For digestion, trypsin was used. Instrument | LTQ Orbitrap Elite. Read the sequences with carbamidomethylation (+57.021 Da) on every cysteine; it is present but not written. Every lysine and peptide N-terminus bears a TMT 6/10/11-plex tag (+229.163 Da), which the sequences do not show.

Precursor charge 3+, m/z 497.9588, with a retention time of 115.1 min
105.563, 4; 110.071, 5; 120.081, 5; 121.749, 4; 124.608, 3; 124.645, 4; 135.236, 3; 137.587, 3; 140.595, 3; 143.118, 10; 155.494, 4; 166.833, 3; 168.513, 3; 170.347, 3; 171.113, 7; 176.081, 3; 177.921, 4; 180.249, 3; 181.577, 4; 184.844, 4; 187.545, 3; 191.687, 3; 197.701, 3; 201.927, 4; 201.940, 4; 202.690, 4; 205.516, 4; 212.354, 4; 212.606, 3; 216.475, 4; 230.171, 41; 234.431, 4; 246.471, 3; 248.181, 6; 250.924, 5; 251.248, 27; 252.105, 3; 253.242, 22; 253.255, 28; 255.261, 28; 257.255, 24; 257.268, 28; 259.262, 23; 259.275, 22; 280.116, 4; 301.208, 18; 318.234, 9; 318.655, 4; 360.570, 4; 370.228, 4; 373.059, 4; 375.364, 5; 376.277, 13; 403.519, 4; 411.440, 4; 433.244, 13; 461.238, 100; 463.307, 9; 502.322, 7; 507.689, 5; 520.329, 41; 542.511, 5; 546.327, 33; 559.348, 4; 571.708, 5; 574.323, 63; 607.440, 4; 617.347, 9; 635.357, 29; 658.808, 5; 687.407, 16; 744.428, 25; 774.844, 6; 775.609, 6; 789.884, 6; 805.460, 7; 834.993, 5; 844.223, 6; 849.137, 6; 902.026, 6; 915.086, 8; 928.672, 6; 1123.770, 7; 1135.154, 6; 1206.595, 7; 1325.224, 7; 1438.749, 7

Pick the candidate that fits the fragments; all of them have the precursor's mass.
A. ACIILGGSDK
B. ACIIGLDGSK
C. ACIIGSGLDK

B. Matching b and y ions: 7 for A, 10 for B and 7 for C.

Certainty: 99%
Peak assignments: 461.238: b2; 574.323: b3; 520.329: y3; 230.171: cleaved tag; 546.327: a3; 635.357: y4; 744.428: b5; 301.208: b1; 687.407: b4; 376.277: y1; 433.244: a2; 143.118: internal-IG-CO; 463.307: y2; 617.347: y4-H2O; 171.113: internal-IG; 805.460: y6; 502.322: y3-H2O